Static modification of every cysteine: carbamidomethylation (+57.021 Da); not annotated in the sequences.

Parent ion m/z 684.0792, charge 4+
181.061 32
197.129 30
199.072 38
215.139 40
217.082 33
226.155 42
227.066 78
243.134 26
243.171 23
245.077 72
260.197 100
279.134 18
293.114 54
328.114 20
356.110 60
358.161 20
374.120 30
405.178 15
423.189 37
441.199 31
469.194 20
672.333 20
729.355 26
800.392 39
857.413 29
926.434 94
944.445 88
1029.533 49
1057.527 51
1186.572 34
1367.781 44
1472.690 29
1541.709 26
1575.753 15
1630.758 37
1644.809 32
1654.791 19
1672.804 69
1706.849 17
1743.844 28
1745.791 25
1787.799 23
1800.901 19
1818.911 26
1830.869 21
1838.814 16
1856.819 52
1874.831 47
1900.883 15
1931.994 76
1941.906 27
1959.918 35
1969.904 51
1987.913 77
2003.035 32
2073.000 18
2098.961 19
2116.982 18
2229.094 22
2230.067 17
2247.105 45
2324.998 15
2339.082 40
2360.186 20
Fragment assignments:
217.08: a_2
227.07: b_2-18
243.17: y_2-17
245.08: b_2
260.20: y_2
356.11: b_3-18
358.16: internal DEI
374.12: b_3
469.19: b_4-18
1706.85: y_14
1900.88: b_16
1931.99: y_16
2003.04: y_17
2229.09: y_19-18
2230.07: y_19-17
2247.11: y_19
2360.19: y_20
Putative peptide: EDEIEDAPKETKEETREEDSIKL
Reliability: high
Elemental formula: C113H185N29O49; Calculated mass: 2732.2876 Da; Precursor error: +0.0 ppm; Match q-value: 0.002; From protein: Endoplasmin homolog (enpl-1, Q22235); Position in protein: 24-46; Taxon: Caenorhabditis elegans; Observed mass: 2732.288 Da

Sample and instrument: The sample was obtained from Caenorhabditis elegans. The sample: strain: syp-4::ha(ie29); gfp::cosa-1(meIs8); genotype: HA-tagged SYP-4, GFP-tagged COSA-1; material: meiotic nuclei from germline; time: young adult (48 hours after L1); medium: peptone-enriched nematode growth medium with E. coli OP50; treatment: bait: anti-HA antibody (SYP-4::HA); extract: anti-HA immunoprecipitation, in-gel digestion. Proteins were proteolysed with chymotrypsin.